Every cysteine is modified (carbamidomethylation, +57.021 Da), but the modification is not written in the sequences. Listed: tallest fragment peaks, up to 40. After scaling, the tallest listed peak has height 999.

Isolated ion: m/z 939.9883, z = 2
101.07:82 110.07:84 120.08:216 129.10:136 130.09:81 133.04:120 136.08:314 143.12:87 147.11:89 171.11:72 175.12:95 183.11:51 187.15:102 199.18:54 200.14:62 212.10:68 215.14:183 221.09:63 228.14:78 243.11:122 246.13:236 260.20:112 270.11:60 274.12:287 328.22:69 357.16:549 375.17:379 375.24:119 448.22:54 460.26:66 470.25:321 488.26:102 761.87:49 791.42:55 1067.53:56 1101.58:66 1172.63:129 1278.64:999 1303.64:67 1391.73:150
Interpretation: CLTIIPNFELSTDLSR, 0.99
Monoisotopic mass: 1877.9557 Da | Explained intensity: 69% | Bond coverage: 8 of 15 | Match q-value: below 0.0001 | Source protein: Homoserine kinase (THR1, Q92209) | Protein positions: 215-230 | Taxon: Candida albicans | Residues the ladder does not order: C1-L2, P6-N7, F8-E9, L10-D13, L14-S15
Labelled peaks:
120.08,imm. F
133.04,a1
175.12,y1
187.15,internal LT-CO
212.10,internal PN
215.14,internal LT
246.13,a2
274.12,b2
328.22,internal LTI
357.16,b3-H2O
375.17,b3
375.24,y3
460.26,a4
470.25,b4-H2O
488.26,b4
791.42,y7
1067.53,y9
1278.64,y11
1391.73,y12

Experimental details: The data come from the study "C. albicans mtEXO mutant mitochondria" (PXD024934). The sample material stems from Candida albicans. For digestion, trypsin was used. Mass spectrometer: LTQ Orbitrap Elite. Fragmentation method: HCD.